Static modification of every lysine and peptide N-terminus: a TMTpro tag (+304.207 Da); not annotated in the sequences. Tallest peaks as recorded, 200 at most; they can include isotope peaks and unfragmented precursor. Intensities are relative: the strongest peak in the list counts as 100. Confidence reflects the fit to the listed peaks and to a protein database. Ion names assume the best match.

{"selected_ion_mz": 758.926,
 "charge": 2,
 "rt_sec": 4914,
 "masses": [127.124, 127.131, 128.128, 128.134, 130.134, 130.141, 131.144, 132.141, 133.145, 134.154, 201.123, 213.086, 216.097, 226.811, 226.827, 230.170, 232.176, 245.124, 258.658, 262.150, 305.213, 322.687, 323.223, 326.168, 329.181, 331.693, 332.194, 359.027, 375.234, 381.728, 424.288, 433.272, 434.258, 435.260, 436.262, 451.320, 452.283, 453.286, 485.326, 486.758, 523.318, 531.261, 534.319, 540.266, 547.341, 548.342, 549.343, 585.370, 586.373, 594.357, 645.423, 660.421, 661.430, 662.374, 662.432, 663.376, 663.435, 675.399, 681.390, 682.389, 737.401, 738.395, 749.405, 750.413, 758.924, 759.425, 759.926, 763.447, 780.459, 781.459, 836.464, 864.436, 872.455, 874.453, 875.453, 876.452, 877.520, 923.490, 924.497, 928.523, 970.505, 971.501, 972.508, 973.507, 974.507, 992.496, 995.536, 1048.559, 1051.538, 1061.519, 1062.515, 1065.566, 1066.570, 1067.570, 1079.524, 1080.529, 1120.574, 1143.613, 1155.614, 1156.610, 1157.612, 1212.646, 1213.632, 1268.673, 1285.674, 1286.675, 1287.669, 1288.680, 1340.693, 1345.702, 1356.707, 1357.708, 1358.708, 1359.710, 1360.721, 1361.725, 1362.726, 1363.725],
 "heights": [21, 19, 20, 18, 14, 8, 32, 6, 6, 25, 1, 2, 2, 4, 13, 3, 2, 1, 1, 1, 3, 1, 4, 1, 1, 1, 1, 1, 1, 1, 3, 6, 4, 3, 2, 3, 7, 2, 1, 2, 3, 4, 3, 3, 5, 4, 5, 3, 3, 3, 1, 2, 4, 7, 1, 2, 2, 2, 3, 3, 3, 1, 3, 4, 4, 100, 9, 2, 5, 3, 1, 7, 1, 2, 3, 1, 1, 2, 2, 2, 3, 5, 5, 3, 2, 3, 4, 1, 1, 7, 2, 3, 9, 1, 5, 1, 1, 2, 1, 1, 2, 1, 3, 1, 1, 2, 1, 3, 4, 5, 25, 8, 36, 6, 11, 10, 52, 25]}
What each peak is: reporter ion 131.144, reporter ion 134.154, reporter ion 127.124, reporter ion 128.128, reporter ion 127.131, reporter ion 128.134, reporter ion 130.134, reporter ion 130.141, b1 452.283, reporter ion 133.145, reporter ion 132.141, b5 780.459, prec++ 758.924, prec-NH3++ 750.413, whole tag 305.213, b4 681.390, b5 13C 781.459, y10 1065.566, a1 424.288, b2 523.318, y6 737.401, b3 594.357, b4 13C 682.389, b1 13C 453.286, y8 13C 924.497, y8 923.490, y2 262.150, y2-NH3 245.124, y7 836.464, y3 375.234
Match: FAASVFTNLSR
Probability correct: 0.90
Mods: only the fixed ones
Elemental formula: C63[13C]7H110N16[15N]2O19
Monoisotopic mass: 1515.8370 Da
Matched intensity: 31%
Backbone bonds with an ion: 7 of 10
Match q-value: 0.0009
Neutral mass: 1515.837 Da

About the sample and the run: Proteins were subjected to digestion with trypsin. Which instrument? Orbitrap Fusion Lumos.